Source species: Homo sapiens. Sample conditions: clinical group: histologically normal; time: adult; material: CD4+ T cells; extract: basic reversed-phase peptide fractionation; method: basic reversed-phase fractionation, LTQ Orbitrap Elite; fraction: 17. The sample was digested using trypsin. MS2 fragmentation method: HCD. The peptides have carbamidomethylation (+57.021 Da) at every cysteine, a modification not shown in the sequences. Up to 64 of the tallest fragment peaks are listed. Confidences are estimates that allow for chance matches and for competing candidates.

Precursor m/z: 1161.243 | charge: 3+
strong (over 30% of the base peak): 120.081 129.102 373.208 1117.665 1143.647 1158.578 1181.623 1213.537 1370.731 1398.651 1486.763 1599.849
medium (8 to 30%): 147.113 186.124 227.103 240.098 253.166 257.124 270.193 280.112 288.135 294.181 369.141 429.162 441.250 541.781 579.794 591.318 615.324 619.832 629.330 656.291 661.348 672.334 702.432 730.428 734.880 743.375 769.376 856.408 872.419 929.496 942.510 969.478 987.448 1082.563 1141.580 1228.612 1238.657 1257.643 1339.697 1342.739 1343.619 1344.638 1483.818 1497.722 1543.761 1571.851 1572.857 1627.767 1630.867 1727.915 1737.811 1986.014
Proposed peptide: (+43.01)-LSGSARPQELVGTFIQQEVGKPEDEASGSFFK (99%)
Modified residues: carbamylation on the N-terminus | Molecular formula: C153H237N41O52 | Calculated mass: 3480.7161 Da | Intensity explained: 52% | Source protein: Protein transport protein Sec16A (SEC16A, O15027) | Protein positions: 533-564 | Measured neutral mass: 3480.707 Da | Stretches of unproven order: L1-R6, P7-E9, Q17-E18, G20-K21, P22-E23, S27-S29
Peak assignments:
m/z 120.081: imm F
m/z 129.102: a1
m/z 147.113: y1
m/z 186.124: internal GK
m/z 227.103: internal PE
m/z 257.124: internal QQ
m/z 294.181: y2
m/z 441.250: y3
m/z 541.781: b10^2+
m/z 591.318: b11^2+
m/z 615.324: b6
m/z 619.832: b12^2+
m/z 661.348: b13-H2O^2+
m/z 672.334: y6
m/z 734.880: b14-H2O^2+
m/z 743.375: y7
m/z 872.419: y8
m/z 969.478: b9
m/z 987.448: y9
m/z 1082.563: b10
m/z 1181.623: b11
m/z 1213.537: y11
m/z 1238.657: b12
m/z 1339.697: b13
m/z 1398.651: y13
m/z 1486.763: b14
m/z 1497.722: y14
m/z 1571.851: a15
m/z 1572.857: a15 13C
m/z 1599.849: b15
m/z 1727.915: b16
m/z 1737.811: y16-NH3